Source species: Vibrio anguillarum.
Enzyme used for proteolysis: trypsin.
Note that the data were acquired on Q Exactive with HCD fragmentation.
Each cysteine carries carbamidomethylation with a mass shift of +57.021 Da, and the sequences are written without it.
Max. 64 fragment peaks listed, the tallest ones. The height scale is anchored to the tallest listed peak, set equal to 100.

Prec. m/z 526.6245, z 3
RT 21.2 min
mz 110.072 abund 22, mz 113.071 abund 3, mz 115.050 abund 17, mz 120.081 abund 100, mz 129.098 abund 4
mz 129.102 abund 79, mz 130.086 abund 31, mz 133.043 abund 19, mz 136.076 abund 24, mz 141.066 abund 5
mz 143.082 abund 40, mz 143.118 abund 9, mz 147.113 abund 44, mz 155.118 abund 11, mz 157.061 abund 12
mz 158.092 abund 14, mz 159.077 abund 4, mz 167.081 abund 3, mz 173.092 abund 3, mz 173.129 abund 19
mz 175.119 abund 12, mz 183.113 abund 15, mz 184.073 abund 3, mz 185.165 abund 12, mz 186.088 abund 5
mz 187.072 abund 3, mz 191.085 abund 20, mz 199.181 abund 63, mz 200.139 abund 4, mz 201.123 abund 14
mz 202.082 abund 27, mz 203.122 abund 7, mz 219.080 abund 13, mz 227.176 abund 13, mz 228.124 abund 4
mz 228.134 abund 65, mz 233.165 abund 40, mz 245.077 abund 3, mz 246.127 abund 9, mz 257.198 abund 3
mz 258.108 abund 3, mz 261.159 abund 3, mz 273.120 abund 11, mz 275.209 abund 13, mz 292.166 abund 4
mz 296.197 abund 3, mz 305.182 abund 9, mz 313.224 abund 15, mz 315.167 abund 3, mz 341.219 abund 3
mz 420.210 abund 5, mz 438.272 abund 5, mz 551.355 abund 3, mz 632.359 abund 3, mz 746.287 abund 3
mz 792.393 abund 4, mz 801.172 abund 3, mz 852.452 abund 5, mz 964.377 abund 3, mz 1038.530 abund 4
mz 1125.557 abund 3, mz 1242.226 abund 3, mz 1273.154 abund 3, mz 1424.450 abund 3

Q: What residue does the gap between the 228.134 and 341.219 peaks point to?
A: A gap of 113.085 fits leucine or isoleucine (L/I), residue mass 113.084.

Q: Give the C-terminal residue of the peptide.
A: Residue: lysine (K).

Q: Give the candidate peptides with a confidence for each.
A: GGLILSNAGEDLYKK (secure, 99%)

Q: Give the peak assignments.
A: 147.113 y1 | 275.209 y2 | 438.272 y3 | 551.355 y4 | 852.452 y7 | 115.050 b2 | 228.134 b3 | 341.219 b4 | 129.102 y1-H2O | 130.086 y1-NH3 | 257.198 y2-H2O | 200.139 a3 | 313.224 a4 | 258.108 int(AGE) | 273.120 int(SNA) | 315.167 int(LSN) | 136.076 Y immonium

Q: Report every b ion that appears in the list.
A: b2, b3 and b4.

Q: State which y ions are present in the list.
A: y1, y2, y3, y4 and y7.

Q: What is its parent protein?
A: Serine hydroxymethyltransferase (glyA, A0ABD4QW97), residues 236 to 250.

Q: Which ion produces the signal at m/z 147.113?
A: m/z: 147.113 | Ion: y1 | Description: the last residue (K), charge 1+